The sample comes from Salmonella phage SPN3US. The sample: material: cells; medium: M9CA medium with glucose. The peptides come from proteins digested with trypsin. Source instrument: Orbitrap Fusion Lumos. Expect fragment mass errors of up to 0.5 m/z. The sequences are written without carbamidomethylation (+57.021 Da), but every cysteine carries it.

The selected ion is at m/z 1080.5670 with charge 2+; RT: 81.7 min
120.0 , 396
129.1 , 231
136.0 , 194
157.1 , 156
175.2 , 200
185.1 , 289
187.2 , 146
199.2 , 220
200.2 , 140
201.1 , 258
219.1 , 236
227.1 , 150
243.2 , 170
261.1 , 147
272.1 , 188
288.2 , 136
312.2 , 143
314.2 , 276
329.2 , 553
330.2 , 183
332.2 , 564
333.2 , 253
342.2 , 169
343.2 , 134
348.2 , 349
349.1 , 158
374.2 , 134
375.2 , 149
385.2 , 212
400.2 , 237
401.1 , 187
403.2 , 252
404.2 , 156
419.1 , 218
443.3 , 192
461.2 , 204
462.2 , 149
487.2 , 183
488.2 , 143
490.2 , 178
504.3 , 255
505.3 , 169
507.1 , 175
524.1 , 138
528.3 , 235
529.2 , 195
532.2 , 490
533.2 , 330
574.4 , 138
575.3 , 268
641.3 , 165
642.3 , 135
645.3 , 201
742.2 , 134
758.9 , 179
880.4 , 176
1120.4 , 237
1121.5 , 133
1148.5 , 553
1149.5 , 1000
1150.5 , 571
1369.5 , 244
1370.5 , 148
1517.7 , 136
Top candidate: ALFAEIFGYPATHTIQAPGR (very strong, 99%)
Mods: none | Calculated mass: 2159.1164 Da | Observed mass: 2159.119 Da | Stretches of unproven order: A1-L2, F7-Y9, P10-T14, P18-G19
Fragment assignments: y1 = 175.2; y3 = 329.2; y4 = 400.2; y5 = 528.3; y6 = 641.3; y11 = 1148.5; b2 = 185.1; b3 = 332.2; b4 = 403.2; b5 = 532.2; b6 = 645.3; y3-NH3 = 312.2; b3-H2O = 314.2; b4-H2O = 385.2; a4 = 375.2; a5 = 504.3; a2 or y1-H2O = 157.1; Imm-F = 120.0; Imm-Y = 136.0